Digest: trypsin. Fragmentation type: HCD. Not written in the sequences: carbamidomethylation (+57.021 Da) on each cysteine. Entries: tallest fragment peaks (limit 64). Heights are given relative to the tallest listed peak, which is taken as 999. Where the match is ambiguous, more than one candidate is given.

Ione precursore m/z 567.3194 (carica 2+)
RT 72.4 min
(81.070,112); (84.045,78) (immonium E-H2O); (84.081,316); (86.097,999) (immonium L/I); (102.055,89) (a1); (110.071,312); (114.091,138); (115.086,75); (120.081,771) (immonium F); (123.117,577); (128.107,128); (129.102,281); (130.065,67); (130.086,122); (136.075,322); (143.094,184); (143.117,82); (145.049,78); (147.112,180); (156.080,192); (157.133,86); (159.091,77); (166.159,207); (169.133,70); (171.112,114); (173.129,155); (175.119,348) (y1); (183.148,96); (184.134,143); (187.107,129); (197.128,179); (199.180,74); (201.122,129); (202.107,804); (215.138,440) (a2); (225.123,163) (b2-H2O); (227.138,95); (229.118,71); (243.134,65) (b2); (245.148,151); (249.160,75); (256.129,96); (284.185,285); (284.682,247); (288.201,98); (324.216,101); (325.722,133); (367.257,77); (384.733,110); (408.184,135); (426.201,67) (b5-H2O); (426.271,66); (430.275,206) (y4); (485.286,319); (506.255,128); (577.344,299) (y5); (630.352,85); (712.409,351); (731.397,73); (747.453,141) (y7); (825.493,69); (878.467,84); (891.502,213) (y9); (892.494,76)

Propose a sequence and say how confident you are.
1. ELGSGLFGVVR (confident, 99%)

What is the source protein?
Tyrosine-protein kinase Tec (Tec, P24604), residues 374 to 384.

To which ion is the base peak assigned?
The peak at m/z 86.097 comes from immonium L/I, that is, the immonium ion of leucine or isoleucine.